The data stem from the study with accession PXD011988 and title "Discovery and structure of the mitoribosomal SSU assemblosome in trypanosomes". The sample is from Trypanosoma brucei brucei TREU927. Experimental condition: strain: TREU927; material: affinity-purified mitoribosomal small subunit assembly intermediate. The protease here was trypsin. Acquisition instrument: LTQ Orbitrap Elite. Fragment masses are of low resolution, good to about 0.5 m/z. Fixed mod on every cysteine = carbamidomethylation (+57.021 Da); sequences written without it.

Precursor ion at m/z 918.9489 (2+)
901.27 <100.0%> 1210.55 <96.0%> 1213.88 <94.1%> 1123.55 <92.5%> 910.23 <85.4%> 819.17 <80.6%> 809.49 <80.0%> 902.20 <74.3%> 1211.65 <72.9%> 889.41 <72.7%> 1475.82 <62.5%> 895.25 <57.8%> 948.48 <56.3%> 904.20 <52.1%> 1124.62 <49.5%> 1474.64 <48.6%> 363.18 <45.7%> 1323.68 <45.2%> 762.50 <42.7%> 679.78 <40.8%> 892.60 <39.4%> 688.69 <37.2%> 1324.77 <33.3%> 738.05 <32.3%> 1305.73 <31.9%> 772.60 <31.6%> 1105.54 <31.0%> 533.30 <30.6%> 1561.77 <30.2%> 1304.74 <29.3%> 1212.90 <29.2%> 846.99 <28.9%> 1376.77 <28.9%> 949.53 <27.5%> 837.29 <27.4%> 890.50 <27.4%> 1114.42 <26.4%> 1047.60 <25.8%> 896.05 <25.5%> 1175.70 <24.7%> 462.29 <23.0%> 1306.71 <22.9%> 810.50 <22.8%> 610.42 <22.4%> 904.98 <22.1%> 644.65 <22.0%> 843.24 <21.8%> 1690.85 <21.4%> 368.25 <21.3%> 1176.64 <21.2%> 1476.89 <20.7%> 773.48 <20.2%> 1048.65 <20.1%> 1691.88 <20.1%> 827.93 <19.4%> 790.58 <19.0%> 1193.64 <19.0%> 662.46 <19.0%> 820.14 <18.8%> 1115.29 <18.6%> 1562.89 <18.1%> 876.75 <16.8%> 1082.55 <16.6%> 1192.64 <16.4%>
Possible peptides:
- SLNAQLSPDVQEAVSEK and a sodium ion in place of a proton (+21.982 Da), position not fixed by the fragments	90%
Protein: Mitochondrial RNA binding complex 1 subunit (Tb03.30P12.500, Q57ZC9); Position in protein: 88-104; Protein's organism: Trypanosoma brucei; Neutral mass: 1835.883 Da
What each peak is: 363.18 [y3+], 368.25 [b4-H2O+], 462.29 [y4+], 533.30 [y5+], 610.42 [b6-NH3+], 662.46 [y6+ or y12++], 790.58 [y7+], 819.17 [y15++], 889.41 [y8+], 890.50 [y8+ M+1], 910.23 [precursor-H2O++], 948.48 [b9+], 949.53 [b9+ M+1], 1047.60 [b10+], 1048.65 [b10+ M+1], 1123.55 [y10+], 1124.62 [y10+ M+1], 1175.70 [b11+], 1176.64 [b11+ M+1], 1192.64 [y11-H2O+], 1210.55 [y11+], 1211.65 [y11+ M+1], 1304.74 [b12+], 1323.68 [y12+], 1324.77 [y12+ M+1], 1474.64 [b14+], 1561.77 [b15+], 1562.89 [b15+ M+1], 1690.85 [b16+], 1691.88 [b16+ M+1]